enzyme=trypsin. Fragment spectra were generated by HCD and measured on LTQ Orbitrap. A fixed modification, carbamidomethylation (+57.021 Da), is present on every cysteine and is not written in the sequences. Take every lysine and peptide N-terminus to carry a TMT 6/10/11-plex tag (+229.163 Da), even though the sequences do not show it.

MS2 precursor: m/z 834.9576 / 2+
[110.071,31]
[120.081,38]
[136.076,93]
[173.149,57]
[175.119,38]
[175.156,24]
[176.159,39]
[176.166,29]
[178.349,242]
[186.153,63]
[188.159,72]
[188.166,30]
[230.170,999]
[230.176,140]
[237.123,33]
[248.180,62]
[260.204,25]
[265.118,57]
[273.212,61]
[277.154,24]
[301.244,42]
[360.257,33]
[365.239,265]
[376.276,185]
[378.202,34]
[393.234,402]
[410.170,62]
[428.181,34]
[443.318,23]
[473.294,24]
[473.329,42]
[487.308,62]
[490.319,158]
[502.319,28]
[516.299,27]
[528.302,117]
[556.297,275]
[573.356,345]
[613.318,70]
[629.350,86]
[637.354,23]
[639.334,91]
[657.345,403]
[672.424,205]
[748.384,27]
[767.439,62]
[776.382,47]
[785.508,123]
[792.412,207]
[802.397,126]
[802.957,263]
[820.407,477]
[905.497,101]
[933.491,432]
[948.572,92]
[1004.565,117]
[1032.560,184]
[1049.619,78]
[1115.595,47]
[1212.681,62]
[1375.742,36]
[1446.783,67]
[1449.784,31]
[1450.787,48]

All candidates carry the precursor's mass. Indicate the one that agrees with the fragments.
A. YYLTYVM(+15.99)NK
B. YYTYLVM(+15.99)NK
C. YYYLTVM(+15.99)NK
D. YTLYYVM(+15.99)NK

B

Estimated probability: 99%
Explained peaks:
  230.170 tag ion
  820.407 b4
  933.491 b5
  657.345 b3
  393.234 b1
  573.356 y3-CH4SO
  556.297 b2
  365.239 a1
  802.957 parent-CH4SO^2+
  792.412 a4
  672.424 y4-CH4SO
  376.276 y1
  1032.560 b6
  490.319 y2
  802.397 b4-H2O
  785.508 y5-CH4SO
  1004.565 a6
  528.302 a2
  905.497 a5
  136.076 Imm-Y
  948.572 y6-CH4SO
  639.334 b3-H2O
  629.350 a3
  1049.619 y7-CH4SO
  1212.681 y8-CH4SO
  410.170 int YTY-H2O
  265.118 int YT
  1115.595 b7-CH4SO
  378.202 int TYL
  428.181 int YTY
  237.123 int YT-CO
  277.154 int YL
  473.294 y2-NH3
  637.354 y3